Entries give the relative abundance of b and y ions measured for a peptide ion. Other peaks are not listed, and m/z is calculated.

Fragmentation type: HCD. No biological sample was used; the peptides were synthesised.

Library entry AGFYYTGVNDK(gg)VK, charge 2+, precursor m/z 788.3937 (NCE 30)
147.11=6 [y1]
246.18=3 [y2]
276.13=48 [b3]
437.24=1 [y7^2]
439.20=14 [b4]
487.77=2 [y8^2]
488.32=11 [y3]
569.30=4 [y9^2]
602.26=4 [b5]
603.35=8 [y4]
650.83=3 [y10^2]
703.31=3 [b6]
717.39=27 [y5]
816.46=13 [y6]
859.40=1 [b8]
873.48=69 [y7]
974.53=100 [y8]
1137.59=65 [y9]
1300.65=13 [y10]

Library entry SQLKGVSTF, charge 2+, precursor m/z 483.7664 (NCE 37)
166.09=100 [y1]
216.10=76 [b2]
267.13=24 [y2]
329.18=17 [b3]
354.17=3 [y3]
440.25=1 [y8^2]
457.28=2 [b4]
510.26=1 [y5]
514.30=11 [b5]
613.37=11 [b6]
638.35=11 [y6]
700.40=5 [b7]
751.43=11 [y7]
801.45=1 [b8]

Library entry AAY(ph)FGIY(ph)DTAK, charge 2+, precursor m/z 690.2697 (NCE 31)
143.08=15 [b2]
147.11=30 [y1]
218.15=6 [y2]
319.20=10 [y3]
386.11=88 [b3]
434.22=8 [y4]
497.72=8 [y8^2]
533.18=3 [b4]
590.20=7 [b5]
654.75=2 [y10^2]
677.25=35 [y5]
790.34=14 [y6]
847.36=100 [y7]
994.43=64 [y8]
1237.46=17 [y9]

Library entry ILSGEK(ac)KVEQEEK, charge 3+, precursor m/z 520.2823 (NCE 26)
147.11=1 [y1]
227.18=9 [b2]
276.16=2 [y2]
371.23=2 [b4]
530.29=3 [y8^2]
594.81=1 [y9^2]
623.32=6 [y10^2]
662.30=2 [y5]
666.84=100 [y11^2]
723.38=27 [y12^2]
761.37=2 [y6]
889.46=1 [y7]

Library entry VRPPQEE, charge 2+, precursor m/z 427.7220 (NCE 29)
148.06=54 [y1]
256.18=73 [b2]
277.10=6 [y2]
289.67=14 [b5^2]
353.23=18 [b3]
354.20=5 [b6^2]
450.28=2 [b4]
502.21=17 [y4]
578.34=84 [b5]
599.27=100 [y5]
707.38=40 [b6]
755.37=13 [y6]

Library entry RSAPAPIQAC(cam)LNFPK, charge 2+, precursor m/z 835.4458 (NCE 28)
147.11=10 [y1]
244.17=100 [y2]
315.18=8 [b3]
391.23=24 [y3]
411.24=4 [b8^2]
446.75=7 [b9^2]
483.27=25 [b5]
505.28=8 [y4]
526.77=7 [b10^2]
583.31=4 [b11^2]
594.32=1 [y10^2]
618.36=3 [y5]
640.33=11 [b12^2]
678.36=1 [y12^2]
693.40=13 [b7]
713.87=30 [b13^2]
762.39=2 [b14^2]
778.39=5 [y6]
821.46=16 [b8]
849.43=5 [y7]
892.50=15 [b9]
977.49=3 [y8]
1052.53=10 [b10]
1165.61=14 [b11]
1187.62=9 [y10]
1279.66=33 [b12]
1355.71=4 [y12]
1426.73=65 [b13]
1513.78=2 [y14]

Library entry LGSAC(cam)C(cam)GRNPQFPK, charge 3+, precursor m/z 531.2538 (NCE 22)
171.11=18 [b2]
244.17=3 [y2]
258.14=3 [b3]
552.27=6 [y9^2]
632.29=21 [y10^2]
667.81=18 [y11^2]
711.32=67 [y12^2]
739.84=100 [y13^2]

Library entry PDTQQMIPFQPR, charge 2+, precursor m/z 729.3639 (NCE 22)
213.09=4 [b2]
272.17=14 [y2]
314.13=4 [b3]
400.23=3 [y3]
442.19=8 [b4]
547.30=2 [y4]
570.25=10 [b5]
623.32=2 [y10^2]
644.35=100 [y5]
701.29=18 [b6]
757.44=17 [y6]
814.38=44 [b7]
888.48=15 [y7]
1016.53=11 [y8]
1058.50=1 [b9]
1144.59=3 [y9]
1186.56=6 [b10]
1245.64=2 [y10]